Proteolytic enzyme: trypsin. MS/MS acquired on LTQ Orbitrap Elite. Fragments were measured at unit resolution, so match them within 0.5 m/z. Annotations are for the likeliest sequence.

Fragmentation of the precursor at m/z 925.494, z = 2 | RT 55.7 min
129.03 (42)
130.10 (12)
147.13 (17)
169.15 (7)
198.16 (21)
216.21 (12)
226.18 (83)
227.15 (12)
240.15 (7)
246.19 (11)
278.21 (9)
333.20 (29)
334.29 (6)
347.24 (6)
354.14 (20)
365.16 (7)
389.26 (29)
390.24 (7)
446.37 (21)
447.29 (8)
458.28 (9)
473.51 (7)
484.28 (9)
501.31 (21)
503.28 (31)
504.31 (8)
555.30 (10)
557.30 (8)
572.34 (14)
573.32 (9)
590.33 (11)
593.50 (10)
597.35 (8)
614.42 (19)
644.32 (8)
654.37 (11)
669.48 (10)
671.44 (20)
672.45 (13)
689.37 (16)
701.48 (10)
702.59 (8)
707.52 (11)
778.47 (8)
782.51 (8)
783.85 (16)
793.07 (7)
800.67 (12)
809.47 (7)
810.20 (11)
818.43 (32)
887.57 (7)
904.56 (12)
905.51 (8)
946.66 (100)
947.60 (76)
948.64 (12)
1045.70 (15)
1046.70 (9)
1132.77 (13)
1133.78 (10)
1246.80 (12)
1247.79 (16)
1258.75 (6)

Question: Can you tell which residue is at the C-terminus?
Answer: Lysine (K)

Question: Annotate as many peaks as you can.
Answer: 946.66 = y(9), 947.60 = y(9) 13C, 818.43 = y(15)²⁺, 333.20 = y(3), 501.31 = b(9)²⁺, 198.16 = b(2)-H2O, 446.37 = y(4), 147.13 = y(1), 1045.70 = y(10), 572.34 = b(11)²⁺, 1132.77 = y(11), 1246.80 = y(12), 216.21 = b(2), 904.56 = b(8), 246.19 = y(2), 707.52 = y(6), 593.50 = y(5), 701.48 = b(6)-NH3, 1133.78 = y(11) 13C, 1046.70 = y(10) 13C, 905.51 = b(8) 13C, 447.29 = y(4) 13C, 778.47 = y(7), 887.57 = b(8)-NH3

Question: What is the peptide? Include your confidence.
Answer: SKPQYNSVPAANFISVK [very high]